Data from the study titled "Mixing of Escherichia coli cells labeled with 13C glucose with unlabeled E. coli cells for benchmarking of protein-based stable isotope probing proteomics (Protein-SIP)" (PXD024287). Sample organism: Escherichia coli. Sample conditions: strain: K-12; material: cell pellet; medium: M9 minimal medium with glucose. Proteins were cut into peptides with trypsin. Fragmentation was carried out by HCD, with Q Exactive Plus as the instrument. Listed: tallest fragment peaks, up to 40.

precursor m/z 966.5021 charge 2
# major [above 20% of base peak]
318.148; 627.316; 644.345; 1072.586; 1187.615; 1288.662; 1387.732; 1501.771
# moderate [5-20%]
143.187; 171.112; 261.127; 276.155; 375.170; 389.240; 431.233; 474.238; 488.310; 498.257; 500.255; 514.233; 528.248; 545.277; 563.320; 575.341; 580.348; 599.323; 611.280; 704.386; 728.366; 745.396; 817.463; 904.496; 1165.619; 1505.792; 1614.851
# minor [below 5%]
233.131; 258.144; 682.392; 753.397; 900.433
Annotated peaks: y2 at 276.155; y3 at 389.240; y4 at 488.310; y5 at 575.341; y6 at 704.386; y7 at 817.463; y8 at 904.496; y10 at 1072.586; y11 at 1187.615; y12 at 1288.662; y13 at 1387.732; y14 at 1501.771; y15 at 1614.851; b2 at 171.112; b3 at 318.148; b4 at 431.233; b5 at 545.277; b6 at 644.345; b7 at 745.396; y2-H2O at 258.144; b5-NH3 at 528.248; b6-CH4SO at 580.348; b6-NH3 at 627.316; b7-NH3 at 728.366; int. LM(+15.99)-CO at 233.131; int. LM(+15.99) at 261.127; int. M(+15.99)LN at 375.170; int. M(+15.99)LNV at 474.238; int. PASIE at 498.257
Call: GLM(+15.99)LNVTDPASIESVLEK, confident
Matched intensity: 88%
Cleavages seen: 14 of 17